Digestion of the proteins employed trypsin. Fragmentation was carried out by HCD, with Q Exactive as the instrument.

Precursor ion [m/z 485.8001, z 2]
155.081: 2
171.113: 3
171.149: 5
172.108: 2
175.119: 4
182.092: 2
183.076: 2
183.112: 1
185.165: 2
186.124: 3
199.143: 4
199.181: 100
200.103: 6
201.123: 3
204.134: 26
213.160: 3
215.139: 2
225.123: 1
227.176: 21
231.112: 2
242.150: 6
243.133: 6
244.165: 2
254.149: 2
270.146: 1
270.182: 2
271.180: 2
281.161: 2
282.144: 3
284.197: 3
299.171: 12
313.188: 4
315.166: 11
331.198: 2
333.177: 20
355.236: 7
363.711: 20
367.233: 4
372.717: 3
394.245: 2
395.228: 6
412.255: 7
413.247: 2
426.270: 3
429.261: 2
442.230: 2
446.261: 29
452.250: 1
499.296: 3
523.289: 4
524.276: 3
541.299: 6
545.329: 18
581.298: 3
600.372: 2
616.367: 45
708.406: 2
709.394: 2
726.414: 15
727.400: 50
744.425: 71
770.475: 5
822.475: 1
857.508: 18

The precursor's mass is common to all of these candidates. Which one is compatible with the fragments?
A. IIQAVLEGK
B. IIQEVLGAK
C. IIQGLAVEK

Answer: A

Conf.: very strong
Ions assigned:
| m/z | ion |
|---|---|
| 204.134 | y(2) |
| 333.177 | y(3) |
| 446.261 | y(4) |
| 545.329 | y(5) |
| 616.367 | y(6) |
| 744.425 | y(7) |
| 372.717 | y(7)++ |
| 857.508 | y(8) |
| 429.261 | y(8)++ |
| 227.176 | b(2) |
| 355.236 | b(3) |
| 426.270 | b(4) |
| 186.124 | y(2)-H2O |
| 315.166 | y(3)-H2O |
| 726.414 | y(7)-H2O |
| 727.400 | y(7)-NH3 |
| 363.711 | y(7)-H2O++ |
| 199.181 | a(2) |
| 171.113 | int(AV) |
| 172.108 | int(QA-CO) |
| 185.165 | int(VL-CO) |
| 200.103 | int(QA) |
| 213.160 | int(VL) |
| 215.139 | int(LE-CO) |
| 225.123 | int(LE-H2O) |
| 242.150 | int(IQ) |
| 243.133 | int(LE) |
| 284.197 | int(AVL) |
| 299.171 | int(QAV) |
| 313.188 | int(IQA) |
| 412.255 | int(IQAV) |